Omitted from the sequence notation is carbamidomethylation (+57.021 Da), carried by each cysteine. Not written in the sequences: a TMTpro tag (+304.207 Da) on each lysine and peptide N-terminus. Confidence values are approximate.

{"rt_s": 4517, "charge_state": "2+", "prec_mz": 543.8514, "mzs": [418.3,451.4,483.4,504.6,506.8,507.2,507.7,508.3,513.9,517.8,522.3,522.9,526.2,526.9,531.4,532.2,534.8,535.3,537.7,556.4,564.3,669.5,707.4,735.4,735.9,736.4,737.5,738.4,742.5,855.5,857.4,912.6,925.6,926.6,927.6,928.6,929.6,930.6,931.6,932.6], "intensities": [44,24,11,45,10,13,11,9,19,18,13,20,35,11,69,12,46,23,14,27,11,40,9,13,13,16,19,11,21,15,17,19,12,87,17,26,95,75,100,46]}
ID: LLPNLGR
Confidence in the match: 99%
PTMs: only the fixed ones | Mass error: +0.1 ppm | Cleavages seen: 5 of 6 | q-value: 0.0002 | Precursor neutral mass: 1085.688 Da | Residues the ladder does not order: P3-N4
Ion assignments: b2 531.4 | prec-H2O++ 534.8 | b1 418.3 | y6 669.5 | y5 556.4 | b4 742.5 | b6 912.6 | b5 855.5

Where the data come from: Species: Streptomyces formicae. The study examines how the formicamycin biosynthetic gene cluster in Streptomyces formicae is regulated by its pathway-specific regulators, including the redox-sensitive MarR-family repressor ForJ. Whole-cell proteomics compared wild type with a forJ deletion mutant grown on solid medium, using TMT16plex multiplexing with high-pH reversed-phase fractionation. Experimental condition: material: whole-cell biomass; medium: SFM agar; time: 5 days growth. Digestion enzyme: trypsin. For these measurements the instrument was Orbitrap Eclipse and fragmentation was done by CID. Fragments were measured at unit resolution, so match them within 0.5 m/z.